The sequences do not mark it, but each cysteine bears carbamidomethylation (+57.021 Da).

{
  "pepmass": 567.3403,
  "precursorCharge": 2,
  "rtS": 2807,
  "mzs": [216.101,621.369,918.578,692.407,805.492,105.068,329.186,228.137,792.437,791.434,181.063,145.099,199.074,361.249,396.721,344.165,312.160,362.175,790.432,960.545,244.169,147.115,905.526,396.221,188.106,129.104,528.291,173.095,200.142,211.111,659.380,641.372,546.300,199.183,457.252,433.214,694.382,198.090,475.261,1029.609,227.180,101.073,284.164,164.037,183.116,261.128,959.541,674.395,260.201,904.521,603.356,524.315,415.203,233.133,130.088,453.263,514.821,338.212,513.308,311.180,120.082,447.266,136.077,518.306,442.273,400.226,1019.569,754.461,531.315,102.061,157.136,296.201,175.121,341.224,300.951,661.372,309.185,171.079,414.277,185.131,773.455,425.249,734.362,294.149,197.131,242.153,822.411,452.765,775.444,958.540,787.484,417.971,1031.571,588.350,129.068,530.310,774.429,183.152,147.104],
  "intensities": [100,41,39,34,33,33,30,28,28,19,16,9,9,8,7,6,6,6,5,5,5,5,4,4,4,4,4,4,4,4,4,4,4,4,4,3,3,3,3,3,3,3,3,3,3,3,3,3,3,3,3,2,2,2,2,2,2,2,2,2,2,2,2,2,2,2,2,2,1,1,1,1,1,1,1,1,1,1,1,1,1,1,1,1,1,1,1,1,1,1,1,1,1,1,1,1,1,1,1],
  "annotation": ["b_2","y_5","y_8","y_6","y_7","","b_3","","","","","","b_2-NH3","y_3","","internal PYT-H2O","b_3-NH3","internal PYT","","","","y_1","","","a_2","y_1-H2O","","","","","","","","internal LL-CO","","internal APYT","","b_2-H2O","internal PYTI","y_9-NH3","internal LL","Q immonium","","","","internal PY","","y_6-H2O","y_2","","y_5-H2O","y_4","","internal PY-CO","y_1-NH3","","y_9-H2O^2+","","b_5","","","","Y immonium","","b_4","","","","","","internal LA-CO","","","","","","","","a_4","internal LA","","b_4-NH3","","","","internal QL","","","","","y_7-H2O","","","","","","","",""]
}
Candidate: SQLLAPYTIK
ID confidence: 99%
Alternatives: none
Modifications: none
Error: +14.8 ppm
Explained intensity: 60%
Backbone bonds with an ion: 8 of 9

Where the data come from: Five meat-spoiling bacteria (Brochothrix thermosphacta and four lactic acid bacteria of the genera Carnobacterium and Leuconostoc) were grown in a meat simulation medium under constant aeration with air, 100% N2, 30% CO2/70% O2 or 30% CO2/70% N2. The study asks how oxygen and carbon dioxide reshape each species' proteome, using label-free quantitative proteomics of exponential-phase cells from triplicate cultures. Protein digestion was performed with trypsin. MS2 spectra: HCD, acquired on Q Exactive HF-X.